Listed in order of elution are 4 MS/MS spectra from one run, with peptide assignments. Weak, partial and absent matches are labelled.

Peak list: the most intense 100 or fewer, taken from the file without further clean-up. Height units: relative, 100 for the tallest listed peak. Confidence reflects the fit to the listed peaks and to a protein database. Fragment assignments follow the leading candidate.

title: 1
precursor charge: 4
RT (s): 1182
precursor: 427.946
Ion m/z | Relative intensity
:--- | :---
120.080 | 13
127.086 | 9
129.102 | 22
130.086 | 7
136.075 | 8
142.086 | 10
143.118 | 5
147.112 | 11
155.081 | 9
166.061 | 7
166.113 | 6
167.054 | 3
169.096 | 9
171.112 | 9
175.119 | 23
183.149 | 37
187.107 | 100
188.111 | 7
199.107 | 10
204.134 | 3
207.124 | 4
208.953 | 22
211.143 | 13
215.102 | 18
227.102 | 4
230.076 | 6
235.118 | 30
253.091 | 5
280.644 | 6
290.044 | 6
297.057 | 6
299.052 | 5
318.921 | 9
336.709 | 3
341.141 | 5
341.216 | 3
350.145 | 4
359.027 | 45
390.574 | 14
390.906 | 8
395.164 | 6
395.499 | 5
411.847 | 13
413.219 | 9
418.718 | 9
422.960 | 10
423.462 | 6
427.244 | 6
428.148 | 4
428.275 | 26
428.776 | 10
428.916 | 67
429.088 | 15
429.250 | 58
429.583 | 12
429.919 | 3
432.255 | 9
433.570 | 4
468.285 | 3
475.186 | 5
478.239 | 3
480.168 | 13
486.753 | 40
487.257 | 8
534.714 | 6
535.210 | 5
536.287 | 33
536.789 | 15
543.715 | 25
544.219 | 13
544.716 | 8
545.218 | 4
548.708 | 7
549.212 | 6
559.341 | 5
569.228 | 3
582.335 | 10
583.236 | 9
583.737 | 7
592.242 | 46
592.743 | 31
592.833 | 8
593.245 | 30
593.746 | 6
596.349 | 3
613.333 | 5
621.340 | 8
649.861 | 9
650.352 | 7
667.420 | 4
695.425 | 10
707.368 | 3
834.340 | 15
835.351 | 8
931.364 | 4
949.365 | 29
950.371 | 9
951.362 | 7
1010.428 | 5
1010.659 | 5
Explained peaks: none made
Assignment: unassigned

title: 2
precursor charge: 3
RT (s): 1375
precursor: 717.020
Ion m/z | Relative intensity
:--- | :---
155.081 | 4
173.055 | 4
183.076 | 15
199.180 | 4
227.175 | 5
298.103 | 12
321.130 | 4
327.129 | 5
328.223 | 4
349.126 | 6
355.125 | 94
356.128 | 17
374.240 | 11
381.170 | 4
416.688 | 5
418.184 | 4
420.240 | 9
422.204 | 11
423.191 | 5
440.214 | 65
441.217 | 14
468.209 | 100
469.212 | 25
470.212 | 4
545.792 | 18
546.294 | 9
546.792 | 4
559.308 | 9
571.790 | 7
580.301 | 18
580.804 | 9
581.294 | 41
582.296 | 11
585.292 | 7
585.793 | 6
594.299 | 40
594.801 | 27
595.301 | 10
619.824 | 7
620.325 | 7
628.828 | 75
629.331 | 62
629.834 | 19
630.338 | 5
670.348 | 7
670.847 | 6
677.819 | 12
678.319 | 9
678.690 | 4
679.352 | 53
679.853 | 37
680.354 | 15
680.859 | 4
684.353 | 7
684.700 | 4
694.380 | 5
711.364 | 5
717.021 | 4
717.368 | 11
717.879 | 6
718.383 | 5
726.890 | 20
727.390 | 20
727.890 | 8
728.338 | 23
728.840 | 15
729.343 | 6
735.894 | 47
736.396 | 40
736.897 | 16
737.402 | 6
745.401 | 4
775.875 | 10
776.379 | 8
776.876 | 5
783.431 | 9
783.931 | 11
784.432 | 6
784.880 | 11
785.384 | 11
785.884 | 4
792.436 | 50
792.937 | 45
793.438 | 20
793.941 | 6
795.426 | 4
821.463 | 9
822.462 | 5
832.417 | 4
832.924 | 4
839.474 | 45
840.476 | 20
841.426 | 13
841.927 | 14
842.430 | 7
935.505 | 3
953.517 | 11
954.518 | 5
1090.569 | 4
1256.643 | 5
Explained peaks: 155.081 = a2 | 173.055 = internal-DG | 183.076 = b2 | 199.180 = internal-LL-CO | 227.175 = internal-LL | 298.103 = b3 | 327.129 = a4 | 328.223 = internal-LLT | 355.125 = b4 | 356.128 = b4 iso1 | 374.240 = y4 | 420.240 = y8^2+ | 440.214 = a5 | 441.217 = a5 iso1 | 468.209 = b5 | 469.212 = b5 iso1 | 470.212 = b5 iso2 | 545.792 = y10^2+ | 546.294 = y10^2+ iso1 | 546.792 = y10^2+ iso2 | 580.301 = y11-H3PO4^2+ | 580.804 = y11-H3PO4^2+ iso1 | 581.294 = b6 | 582.296 = b6 iso1 | 628.828 = y12-H3PO4^2+ | 629.331 = y12-H3PO4^2+ iso1 | 629.834 = y12-H3PO4^2+ iso2 | 630.338 = y12-H3PO4^2+ iso3 | 677.819 = y12^2+ | 678.319 = y12^2+ iso1 | 679.352 = y13-H3PO4^2+ | 679.853 = y13-H3PO4^2+ iso1 | 680.354 = y13-H3PO4^2+ iso2 | 680.859 = y13-H3PO4^2+ iso3 | 694.380 = b7 | 717.021 = parent^3+ | 728.338 = y13^2+ | 728.840 = y13^2+ iso1 | 729.343 = y13^2+ iso2 | 735.894 = y14-H3PO4^2+ | 736.396 = y14-H3PO4^2+ iso1 | 736.897 = y14-H3PO4^2+ iso2 | 737.402 = y14-H3PO4^2+ iso3 | 775.875 = y14-H2O^2+ | 776.379 = y14-H2O^2+ iso1 | 776.876 = y14-H2O^2+ iso2 | 784.880 = y14^2+ | 785.384 = y14^2+ iso1 | 785.884 = y14^2+ iso2 | 792.436 = y15-H3PO4^2+ | 792.937 = y15-H3PO4^2+ iso1 | 793.438 = y15-H3PO4^2+ iso2 | 793.941 = y15-H3PO4^2+ iso3 | 795.426 = b8 | 821.463 = y8-H2O | 822.462 = y8-H2O iso1 | 832.417 = y15-H2O^2+ | 832.924 = y15-H2O^2+ iso1 | 839.474 = y8 | 840.476 = y8 iso1 | 841.426 = y15^2+ | 841.927 = y15^2+ iso1 | 842.430 = y15^2+ iso2 | 935.505 = y9-H2O | 953.517 = y9 | 954.518 = y9 iso1 | 1090.569 = y10 | 1256.643 = y12-H3PO4
Assignment: (pyro)-QADGLLLTPS(ph)HNPPRDGGIK
Confidence: 99%
Next best: nothing close

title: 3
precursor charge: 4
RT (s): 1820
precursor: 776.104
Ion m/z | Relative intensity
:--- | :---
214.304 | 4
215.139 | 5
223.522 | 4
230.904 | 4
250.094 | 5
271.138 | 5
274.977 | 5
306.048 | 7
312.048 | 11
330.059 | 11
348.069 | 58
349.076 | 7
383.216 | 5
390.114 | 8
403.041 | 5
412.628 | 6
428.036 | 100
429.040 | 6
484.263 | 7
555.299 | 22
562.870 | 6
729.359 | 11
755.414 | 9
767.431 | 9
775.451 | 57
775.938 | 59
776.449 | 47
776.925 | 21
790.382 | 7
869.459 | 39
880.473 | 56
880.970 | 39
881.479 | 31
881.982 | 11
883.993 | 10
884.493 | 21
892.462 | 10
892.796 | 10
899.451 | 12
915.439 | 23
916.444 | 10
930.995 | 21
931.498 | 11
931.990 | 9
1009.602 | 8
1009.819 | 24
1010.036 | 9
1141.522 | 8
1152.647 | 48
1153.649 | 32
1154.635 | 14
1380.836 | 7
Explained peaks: none made
Assignment: no reliable match

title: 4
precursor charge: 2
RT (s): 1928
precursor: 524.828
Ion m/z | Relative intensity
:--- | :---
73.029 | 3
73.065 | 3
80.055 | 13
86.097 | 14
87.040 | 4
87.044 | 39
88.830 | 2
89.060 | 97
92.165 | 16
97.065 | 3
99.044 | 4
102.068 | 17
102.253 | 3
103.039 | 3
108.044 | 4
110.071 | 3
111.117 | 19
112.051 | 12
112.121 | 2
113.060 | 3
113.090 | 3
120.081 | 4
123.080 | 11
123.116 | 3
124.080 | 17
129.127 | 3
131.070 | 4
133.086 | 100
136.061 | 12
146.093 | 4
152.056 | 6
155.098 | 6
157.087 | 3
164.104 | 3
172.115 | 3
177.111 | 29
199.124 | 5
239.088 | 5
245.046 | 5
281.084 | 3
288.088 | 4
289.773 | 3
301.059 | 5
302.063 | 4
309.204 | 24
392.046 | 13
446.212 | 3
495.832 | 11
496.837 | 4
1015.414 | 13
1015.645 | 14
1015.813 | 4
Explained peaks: none made
Assignment: no reliable match

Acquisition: The sample material stems from Caulobacter vibrioides NA1000. The study examines three hipBA toxin-antitoxin modules in Caulobacter crescentus and their role in antibiotic persistence and phosphorylation of aminoacyl-tRNA synthetases. These runs are an initial phosphoproteome of unstressed wild-type NA1000 in exponential growth, analysed as strong cation exchange fractions enriched for phosphopeptides. Sample conditions: strain: NA1000; material: cells; genotype: wild type; time: exponential phase; medium: PYE; extract: SCX fraction, IMAC phosphopeptide enrichment. The peptides come from proteins digested with trypsin. The measurements used Q Exactive as the mass spectrometer and HCD for fragmentation.